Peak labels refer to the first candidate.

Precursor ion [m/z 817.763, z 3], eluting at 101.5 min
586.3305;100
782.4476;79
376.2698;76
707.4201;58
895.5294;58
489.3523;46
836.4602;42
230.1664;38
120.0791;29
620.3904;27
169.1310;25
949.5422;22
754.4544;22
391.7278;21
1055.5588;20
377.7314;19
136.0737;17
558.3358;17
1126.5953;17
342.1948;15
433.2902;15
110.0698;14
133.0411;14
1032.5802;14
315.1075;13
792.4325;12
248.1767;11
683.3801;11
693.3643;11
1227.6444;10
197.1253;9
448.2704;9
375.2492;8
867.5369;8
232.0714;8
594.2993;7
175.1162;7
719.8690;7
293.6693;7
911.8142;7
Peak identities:
376.27 → y1
489.35 → y2
620.39 → y3
707.42 → y4
836.46 → y5
949.54 → y6
586.33 → b3
293.67 → b3²⁺
683.38 → b4
342.19 → b4²⁺
782.45 → b5
391.73 → b5²⁺
895.53 → b6
448.27 → b6²⁺
1055.56 → b7
1126.60 → b8
1227.64 → b9
1032.58 → y7-CH4SO
558.34 → a3
754.45 → a5
867.54 → a6
169.13 → int PV-CO
197.13 → int PV
232.07 → int C(+57.02)A
133.04 → Imm-C(cam)
230.17 → tag ion
Sequence: (+229.16)-AGK(+100.02)PVIC(+57.02)ATQM(+15.99)LESMIK(+229.16) (probable, 90%)
Modified residues: a TMT 6/10/11-plex tag on the N-terminus, succinylation on K3, carbamidomethylation on C7, oxidation on M11 and a TMT 6/10/11-plex tag on K17
Elemental formula: C100[13C]8H185N23[15N]2O32S3
Theoretical neutral mass: 2450.2989 Da
Share of listed intensity explained: 81%
Bond coverage: 13 of 16
Source protein: Pyruvate kinase PKM (Pkm, P52480)
Location: 320-336
Observed mass: 2450.267 Da

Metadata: Organism: Mus musculus. The sample: run type: fraction series; material: striatum; mixed conditions: vehicle + L-dopa and sitagliptin + L-dopa; fraction: fraction 07. Enzyme used for proteolysis: trypsin. MS2 spectra: HCD, acquired on Orbitrap Exploris 240.